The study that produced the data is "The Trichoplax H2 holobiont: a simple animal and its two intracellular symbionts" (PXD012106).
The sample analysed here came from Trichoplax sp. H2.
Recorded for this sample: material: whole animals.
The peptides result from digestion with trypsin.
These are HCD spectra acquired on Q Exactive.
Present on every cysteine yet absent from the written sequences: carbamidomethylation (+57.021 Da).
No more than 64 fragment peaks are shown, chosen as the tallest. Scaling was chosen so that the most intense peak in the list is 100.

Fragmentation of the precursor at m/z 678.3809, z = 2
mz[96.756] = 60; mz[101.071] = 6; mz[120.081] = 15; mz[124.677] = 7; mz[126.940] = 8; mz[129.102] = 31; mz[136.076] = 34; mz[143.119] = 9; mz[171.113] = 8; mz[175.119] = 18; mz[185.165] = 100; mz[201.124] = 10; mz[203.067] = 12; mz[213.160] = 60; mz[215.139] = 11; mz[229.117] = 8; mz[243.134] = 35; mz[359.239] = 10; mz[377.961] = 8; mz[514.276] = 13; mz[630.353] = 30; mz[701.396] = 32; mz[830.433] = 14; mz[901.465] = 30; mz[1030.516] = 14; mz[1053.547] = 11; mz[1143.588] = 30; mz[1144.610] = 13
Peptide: VILEAEAAAEAIR
Assignment confidence: secure
Lower-ranked matches: none
Modified residues: none
Matched intensity: 60%
Observed mass: 1354.747 Da
Fragment assignments: 175.119 y1, 185.165 a2, 213.160 b2, 215.139 internal LE-CO, 243.134 internal LE, 359.239 y3, 630.353 y6, 701.396 y7, 830.433 y8, 901.465 y9, 1030.516 y10, 1143.588 y11